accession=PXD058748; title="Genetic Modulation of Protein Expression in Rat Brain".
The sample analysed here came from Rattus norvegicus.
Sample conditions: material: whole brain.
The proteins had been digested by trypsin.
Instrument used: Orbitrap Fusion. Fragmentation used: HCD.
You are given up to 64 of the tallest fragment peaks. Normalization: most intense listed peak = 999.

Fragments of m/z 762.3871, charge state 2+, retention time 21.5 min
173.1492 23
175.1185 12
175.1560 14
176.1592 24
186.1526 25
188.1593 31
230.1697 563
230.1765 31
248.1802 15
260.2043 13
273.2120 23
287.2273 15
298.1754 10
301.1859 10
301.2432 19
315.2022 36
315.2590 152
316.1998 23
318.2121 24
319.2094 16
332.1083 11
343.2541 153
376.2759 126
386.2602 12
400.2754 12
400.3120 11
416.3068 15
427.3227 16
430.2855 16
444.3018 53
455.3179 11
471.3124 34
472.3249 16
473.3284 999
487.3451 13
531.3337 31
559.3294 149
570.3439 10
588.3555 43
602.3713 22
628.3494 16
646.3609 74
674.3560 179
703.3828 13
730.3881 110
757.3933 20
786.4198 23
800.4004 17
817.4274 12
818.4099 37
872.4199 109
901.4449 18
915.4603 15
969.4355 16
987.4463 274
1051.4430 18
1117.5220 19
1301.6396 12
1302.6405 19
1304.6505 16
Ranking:
#1 [TMT6plex]-ITDDM[Oxidation]DDPK[TMT6plex] | 0.99
Precursor error: +0.4 ppm
Backbone bonds with an ion: 8 of 8
Protein match: Protein IMPACT (Impact, Q5GFD9)
Position in protein: 41-49
Species: Rattus norvegicus
Order taken from the database: none
Marked peaks: intact tag = 230.17, a1 = 315.26, internal TDD = 332.11, b1 = 343.25, y1 = 376.28, a2 = 416.31, b2 = 444.30, y2-H2O = 455.32, y2 = 473.33, a3 = 531.33, b3 = 559.33, y3-H2O = 570.34, y3 = 588.36, a4 = 646.36, b4 = 674.36, y4 = 703.38, p-CH4SO(2+) = 730.39, b5-CH4SO = 757.39, y5-CH4SO = 786.42, b6-CH4SO = 872.42, y6-CH4SO = 901.44, b7-CH4SO = 987.45, b7 = 1051.44, y8-CH4SO = 1117.52